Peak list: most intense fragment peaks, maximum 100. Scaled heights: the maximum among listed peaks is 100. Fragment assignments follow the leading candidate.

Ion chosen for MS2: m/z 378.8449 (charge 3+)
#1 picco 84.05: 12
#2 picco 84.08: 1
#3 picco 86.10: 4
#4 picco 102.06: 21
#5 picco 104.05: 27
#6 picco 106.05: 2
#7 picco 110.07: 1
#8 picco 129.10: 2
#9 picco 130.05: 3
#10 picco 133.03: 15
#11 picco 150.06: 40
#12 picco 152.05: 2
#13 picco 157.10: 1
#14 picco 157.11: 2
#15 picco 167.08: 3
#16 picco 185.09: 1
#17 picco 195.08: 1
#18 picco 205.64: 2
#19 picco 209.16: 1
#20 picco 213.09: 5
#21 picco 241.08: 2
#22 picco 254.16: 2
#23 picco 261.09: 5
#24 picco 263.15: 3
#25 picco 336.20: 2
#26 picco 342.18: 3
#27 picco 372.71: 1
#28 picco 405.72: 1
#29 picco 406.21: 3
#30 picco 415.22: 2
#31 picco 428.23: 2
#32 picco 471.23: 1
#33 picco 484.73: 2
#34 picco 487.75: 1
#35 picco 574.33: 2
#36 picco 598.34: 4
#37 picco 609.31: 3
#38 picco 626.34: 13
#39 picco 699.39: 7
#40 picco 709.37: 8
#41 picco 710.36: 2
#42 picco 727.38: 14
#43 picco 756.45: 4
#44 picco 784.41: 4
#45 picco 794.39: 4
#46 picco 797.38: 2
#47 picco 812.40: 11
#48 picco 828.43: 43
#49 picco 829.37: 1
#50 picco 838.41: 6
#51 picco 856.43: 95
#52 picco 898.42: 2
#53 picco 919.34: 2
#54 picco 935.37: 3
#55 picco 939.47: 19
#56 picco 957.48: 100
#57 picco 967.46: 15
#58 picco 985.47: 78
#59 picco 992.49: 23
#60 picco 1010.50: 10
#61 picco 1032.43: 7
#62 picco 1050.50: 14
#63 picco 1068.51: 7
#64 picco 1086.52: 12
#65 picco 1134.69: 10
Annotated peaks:
* 150.06 = y_1
* 254.16 = b_2
* 205.64 = b_3^2+
* 626.34 = b_5
* 727.38 = b_6
* 856.43 = b_7
* 985.47 = b_8
* 261.09 = y_2-18
* 609.31 = b_5-17
* 709.37 = b_6-18
* 710.36 = b_6-17
* 967.46 = b_8-18
* 598.34 = a_5
* 699.39 = a_6
* 828.43 = a_7
* 957.48 = a_8
* 84.05 = immonium E-18
* 102.06 = immonium E
* 104.05 = immonium M
Rank 1: RPRSETEEM
Conf.: 99%
Mods: none | Elemental formula: C44H75N15O18S | Mass error: -0.6 ppm | Intensity explained: 70% | Backbone bonds with an ion: 6 of 8 | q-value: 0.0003 | Taxon: Homo sapiens | Order not fixed by the main ion series: R1-P2, S4-E5

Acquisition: The sample was obtained from Homo sapiens. Conditions of this sample: material: lung tumor tissue; clinical group: non-small cell lung carcinoma; extract: MHC class I immunoprecipitation (W6/32), eluted peptides. Protease treatment was omitted before the peptides were measured. Acquisition was done on orbitrap.